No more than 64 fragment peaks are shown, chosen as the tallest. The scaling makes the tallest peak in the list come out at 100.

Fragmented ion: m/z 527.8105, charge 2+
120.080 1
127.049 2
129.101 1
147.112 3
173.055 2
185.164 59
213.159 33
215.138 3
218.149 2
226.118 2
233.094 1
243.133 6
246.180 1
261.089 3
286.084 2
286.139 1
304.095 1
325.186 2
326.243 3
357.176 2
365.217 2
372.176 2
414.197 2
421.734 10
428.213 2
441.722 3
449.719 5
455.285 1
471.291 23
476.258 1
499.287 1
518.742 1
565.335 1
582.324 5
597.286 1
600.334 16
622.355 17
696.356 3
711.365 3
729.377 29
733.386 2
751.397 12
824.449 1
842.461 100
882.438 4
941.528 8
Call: LVLEEPQVK, probability 99%
PTMs: none | Calculated mass: 1053.6070 Da | Precursor error: -0.5 ppm | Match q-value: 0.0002
Peak assignments: 147.112 y1, 246.180 y2, 471.291 y4, 600.334 y5, 729.377 y6, 842.461 y7, 421.734 y7(2+), 941.528 y8, 213.159 b2, 326.243 b3, 455.285 b4, 129.101 y1-H2O, 582.324 y5-H2O, 711.365 y6-H2O, 824.449 y7-H2O, 185.164 a2, 215.138 LE-CO internal, 226.118 PQ internal, 243.133 LE internal, 325.186 PQV internal, 372.176 LEE internal
Probable second peptide in the scan: GDMEGSLFAK (2+, m/z 527.75): 173.055 b2, 218.149 y2, 304.095 b3, 365.217 y3, 565.335 y5, 622.355 y6, 751.397 y7, 882.438 y8

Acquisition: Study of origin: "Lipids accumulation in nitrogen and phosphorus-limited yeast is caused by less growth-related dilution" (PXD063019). Species in the dataset: Yarrowia lipolytica and Rhodotorula toruloides. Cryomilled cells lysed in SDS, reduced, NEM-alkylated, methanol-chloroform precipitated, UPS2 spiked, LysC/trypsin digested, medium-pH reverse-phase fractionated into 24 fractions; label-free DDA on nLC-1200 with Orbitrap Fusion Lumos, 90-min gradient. The protein sample was treated with trypsin for digestion. MS2 fragmentation method: HCD.